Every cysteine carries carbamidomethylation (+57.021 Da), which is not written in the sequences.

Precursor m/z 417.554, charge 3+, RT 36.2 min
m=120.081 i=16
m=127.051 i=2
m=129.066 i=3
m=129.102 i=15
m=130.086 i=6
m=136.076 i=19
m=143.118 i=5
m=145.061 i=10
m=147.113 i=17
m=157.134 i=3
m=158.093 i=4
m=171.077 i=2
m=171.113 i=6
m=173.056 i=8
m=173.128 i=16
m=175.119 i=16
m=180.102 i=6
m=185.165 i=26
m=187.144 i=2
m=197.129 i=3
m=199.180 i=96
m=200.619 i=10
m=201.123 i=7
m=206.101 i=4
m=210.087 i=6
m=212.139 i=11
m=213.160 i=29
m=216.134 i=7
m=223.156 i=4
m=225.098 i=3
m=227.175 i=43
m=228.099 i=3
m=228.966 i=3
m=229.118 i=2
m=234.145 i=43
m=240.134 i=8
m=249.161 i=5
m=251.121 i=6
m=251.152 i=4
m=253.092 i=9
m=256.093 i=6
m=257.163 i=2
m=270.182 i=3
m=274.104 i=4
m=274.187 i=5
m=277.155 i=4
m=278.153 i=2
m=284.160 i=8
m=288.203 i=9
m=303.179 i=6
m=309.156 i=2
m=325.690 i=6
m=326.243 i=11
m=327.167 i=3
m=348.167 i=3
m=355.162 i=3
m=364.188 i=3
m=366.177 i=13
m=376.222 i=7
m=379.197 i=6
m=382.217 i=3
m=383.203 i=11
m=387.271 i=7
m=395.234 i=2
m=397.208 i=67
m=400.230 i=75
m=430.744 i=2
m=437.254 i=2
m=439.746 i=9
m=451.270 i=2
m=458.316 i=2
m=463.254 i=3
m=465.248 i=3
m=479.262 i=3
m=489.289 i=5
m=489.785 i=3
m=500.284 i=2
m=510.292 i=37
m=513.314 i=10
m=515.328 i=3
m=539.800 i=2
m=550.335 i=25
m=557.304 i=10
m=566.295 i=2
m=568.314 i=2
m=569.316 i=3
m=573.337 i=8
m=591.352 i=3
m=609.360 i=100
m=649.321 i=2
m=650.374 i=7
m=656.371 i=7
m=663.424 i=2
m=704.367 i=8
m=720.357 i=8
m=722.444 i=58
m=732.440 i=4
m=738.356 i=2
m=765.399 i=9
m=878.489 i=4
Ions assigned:
* 175.119 = y1 +R
* 303.179 = y3 +AG
* 400.230 = y4 +P
* 200.619 = y4++
* 513.314 = y5 +I
* 257.163 = y5++
* 650.374 = y6 +H
* 325.690 = y6++
* 765.399 = y7 +D
* 383.203 = y7++
* 878.489 = y8 +I
* 439.746 = y8++
* 539.800 = y10++ +TV
* 568.314 = y11++ +G
* 173.056 = b2 +N[+0.9840]G
* 274.104 = b3 +T
* 158.093 = y1-NH3
* 382.217 = y4-H2O
* 430.744 = y8-H2O++
* 256.093 = b3-H2O
* 355.162 = b4-H2O
* 145.061 = a2
Likeliest peptide: N[+0.9840]GTVIDHIPAGR [very high]
Chemical formula: C53H87N17O18
Theoretical neutral mass: 1249.6415 Da
Backbone bonds with an ion: 10 of 11
Order taken from the database: A10-G11

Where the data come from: Sample details: organism: Metallosphaera javensis and Candidatus Micrarchaeota ARM-1; material: whole cells; treatment: co-culture with symbiont ARM-1. Protease for the digest: trypsin. Acquired on Orbitrap Exploris 480 with HCD.